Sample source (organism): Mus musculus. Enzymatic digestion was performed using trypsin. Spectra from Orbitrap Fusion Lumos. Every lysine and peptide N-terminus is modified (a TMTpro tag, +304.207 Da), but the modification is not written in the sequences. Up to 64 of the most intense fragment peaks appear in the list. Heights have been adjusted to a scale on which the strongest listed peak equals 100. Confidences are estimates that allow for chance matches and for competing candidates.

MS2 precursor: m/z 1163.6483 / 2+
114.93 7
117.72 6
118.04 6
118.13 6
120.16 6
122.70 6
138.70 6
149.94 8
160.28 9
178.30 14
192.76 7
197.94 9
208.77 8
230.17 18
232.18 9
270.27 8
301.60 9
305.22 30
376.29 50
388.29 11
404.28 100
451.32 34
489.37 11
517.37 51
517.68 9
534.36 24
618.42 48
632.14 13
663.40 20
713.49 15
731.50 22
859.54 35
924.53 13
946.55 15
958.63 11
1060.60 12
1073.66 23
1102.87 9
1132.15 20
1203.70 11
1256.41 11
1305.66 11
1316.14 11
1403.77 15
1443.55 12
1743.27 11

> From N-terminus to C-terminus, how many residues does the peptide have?
Length: 15 residues.

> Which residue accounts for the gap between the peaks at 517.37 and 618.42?
The residue mass of threonine (T) is 101.05, which matches the gap of 101.05.

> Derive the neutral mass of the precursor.
Evaluating 2 × (m/z − 1.00728) gives 2325.282 Da.

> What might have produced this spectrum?
1. VITIQVDENSPVEM(+15.99)K (confident, 99%)

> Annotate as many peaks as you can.
451.32 is y1, 404.28 is b1, 517.37 is b2, 618.42 is b3, 731.50 is b4, 958.63 is b6, 1073.66 is b7, 1403.77 is b10, 534.36 is y2-CH4SO, 663.40 is y3-CH4SO, 946.55 is y6-CH4SO, 1060.60 is y7-CH4SO, 713.49 is b4-H2O, 376.29 is a1, 489.37 is a2, 305.22 is tag ion